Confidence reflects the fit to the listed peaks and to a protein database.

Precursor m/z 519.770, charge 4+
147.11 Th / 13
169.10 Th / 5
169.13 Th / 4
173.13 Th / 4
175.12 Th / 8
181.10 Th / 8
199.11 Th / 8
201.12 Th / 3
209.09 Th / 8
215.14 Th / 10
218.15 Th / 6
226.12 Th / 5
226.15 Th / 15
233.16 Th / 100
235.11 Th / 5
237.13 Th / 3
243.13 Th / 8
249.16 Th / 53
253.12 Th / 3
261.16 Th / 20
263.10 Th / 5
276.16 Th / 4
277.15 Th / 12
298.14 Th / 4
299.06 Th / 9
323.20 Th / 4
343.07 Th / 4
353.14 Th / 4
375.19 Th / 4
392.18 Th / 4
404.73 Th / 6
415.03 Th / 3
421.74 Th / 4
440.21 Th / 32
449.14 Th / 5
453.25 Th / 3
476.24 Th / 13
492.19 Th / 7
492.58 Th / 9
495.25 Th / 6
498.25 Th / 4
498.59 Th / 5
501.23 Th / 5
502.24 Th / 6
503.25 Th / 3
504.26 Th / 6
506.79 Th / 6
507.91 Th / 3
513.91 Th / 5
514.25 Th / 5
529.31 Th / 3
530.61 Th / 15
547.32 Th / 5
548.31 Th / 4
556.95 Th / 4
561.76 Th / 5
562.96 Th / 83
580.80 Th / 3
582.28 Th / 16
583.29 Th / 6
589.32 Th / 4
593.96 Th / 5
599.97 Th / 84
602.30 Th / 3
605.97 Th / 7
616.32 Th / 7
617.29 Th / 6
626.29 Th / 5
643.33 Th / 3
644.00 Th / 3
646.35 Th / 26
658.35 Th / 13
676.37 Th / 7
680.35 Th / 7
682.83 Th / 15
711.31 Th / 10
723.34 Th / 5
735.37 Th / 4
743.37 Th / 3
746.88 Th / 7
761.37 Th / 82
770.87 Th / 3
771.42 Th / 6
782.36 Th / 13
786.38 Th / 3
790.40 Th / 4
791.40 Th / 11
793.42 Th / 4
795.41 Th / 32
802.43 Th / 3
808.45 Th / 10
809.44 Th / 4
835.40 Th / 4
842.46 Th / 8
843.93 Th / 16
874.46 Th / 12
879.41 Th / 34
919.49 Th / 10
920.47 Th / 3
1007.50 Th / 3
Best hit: FIEPPKLEDKPAESGGYAK
Certainty: confident
Formula: C95H146N22O30
Calculated monoisotopic mass: 2075.0575 Da
Intensity explained: 47%
Bonds covered: 13 of 18
Order not shown by the fragments: F1-I2, E8-D9, A12-E13, G15-Y17
Identified fragments: a2 at 233.16, y16+++ at 562.96, y9 at 879.41, y15++ at 795.41, y9++ at 440.21, b2 at 261.16, y16++ at 843.93, y6 at 582.28, y15+++ at 530.61, internal PK at 226.15, y13++ at 682.83, y8 at 782.36, y1 at 147.11, b7-NH3 at 808.45, internal IE-CO at 215.14, internal IE at 243.13, y17+++ at 605.97, y14++ at 746.88, internal PPKLED at 680.35, y5 at 495.25, y10++ at 504.26, y2 at 218.15, y12-H2O++ at 617.29, b7-NH3++ at 404.73, y12++ at 626.29, y14+++ iso1 at 498.59, internal PA at 169.10, internal YA at 235.11, y14+++ at 498.25, internal PPK at 323.20, internal PAE at 298.14, y2-NH3 at 201.12

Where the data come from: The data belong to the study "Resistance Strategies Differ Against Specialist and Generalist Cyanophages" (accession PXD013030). Conditions of this sample: organism: Synechococcus; treatment: cyanophage infection. The proteins underwent trypsin digestion. Fragmentation by HCD; spectra measured on Q Exactive.